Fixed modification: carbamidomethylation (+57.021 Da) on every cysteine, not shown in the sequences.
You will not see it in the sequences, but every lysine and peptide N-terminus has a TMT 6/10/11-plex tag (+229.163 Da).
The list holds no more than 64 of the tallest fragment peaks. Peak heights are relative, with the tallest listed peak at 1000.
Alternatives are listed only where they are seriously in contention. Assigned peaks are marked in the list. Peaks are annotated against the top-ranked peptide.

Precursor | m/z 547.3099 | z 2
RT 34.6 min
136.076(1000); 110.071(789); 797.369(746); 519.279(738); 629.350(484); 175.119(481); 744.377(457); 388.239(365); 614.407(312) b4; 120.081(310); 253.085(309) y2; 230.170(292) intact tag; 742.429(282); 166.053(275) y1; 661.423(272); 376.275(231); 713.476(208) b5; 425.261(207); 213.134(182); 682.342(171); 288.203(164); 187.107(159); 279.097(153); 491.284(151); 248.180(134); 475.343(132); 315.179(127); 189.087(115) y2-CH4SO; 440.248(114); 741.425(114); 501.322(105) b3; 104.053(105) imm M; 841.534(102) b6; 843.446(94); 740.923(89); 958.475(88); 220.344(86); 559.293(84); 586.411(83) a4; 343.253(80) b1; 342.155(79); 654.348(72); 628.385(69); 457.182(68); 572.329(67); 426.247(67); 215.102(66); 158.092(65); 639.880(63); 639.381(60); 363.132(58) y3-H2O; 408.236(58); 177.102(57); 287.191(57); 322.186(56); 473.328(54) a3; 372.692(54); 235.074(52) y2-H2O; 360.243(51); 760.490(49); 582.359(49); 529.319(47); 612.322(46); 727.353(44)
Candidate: LTGIVQSM[+15.9949]
Probability: 85%
Formula: C44[13C]4H85N10[15N]O15S | Calculated monoisotopic mass: 1092.6052 Da | Neutral mass: 1092.605 Da | Peptide ends: one end was not made by the enzyme | Stretches of unproven order: T2-G3

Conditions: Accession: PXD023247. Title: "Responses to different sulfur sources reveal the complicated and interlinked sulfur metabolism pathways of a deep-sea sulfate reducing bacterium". This one is from Oceanidesulfovibrio marinus. Proteins were digested with trypsin. For these measurements the instrument was Q Exactive Plus and fragmentation was done by HCD.